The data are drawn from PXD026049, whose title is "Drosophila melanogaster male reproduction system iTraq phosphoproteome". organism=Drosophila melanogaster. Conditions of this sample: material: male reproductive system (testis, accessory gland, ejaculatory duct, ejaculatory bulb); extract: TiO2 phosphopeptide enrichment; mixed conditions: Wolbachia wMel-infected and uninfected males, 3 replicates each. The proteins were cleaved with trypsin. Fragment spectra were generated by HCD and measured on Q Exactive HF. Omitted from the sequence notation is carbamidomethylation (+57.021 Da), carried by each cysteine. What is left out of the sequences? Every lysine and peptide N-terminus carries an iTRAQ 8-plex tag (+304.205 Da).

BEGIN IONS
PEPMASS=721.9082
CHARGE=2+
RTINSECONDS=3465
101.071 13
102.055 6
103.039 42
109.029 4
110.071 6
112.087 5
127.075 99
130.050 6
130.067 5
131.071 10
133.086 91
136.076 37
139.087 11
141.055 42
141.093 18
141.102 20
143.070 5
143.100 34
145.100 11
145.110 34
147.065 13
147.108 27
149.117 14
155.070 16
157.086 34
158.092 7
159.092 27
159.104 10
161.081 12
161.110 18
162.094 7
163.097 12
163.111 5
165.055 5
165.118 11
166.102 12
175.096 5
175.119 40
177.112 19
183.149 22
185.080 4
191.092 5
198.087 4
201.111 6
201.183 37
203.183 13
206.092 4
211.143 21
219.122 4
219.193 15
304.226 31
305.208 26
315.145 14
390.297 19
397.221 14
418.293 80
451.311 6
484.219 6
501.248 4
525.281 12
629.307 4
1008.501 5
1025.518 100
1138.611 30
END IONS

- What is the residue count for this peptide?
  Length: 8 residues.

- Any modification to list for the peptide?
  Negative.

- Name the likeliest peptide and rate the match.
  LPLWQYYR
Posterior probability: 0.95

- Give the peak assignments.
  y7 1025.52; b1 418.29; y1 175.12; immonium Y 136.08; immonium W 159.09; a1 390.30; int. PLW 397.22; immonium Q 101.07; int. PLWQ 525.28; y1-NH3 158.09; y3-NH3 484.22; y7-NH3 1008.50; immonium R-NH3 112.09; y4 629.31; y3 501.25

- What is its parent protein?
  Cytosol aminopeptidase (S-Lap7, Q500X4), residues 437 to 444.

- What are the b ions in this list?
  b1.

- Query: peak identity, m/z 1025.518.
  m/z 1025.518: y7, the last 7 residues (PLWQYYR), charge 1+.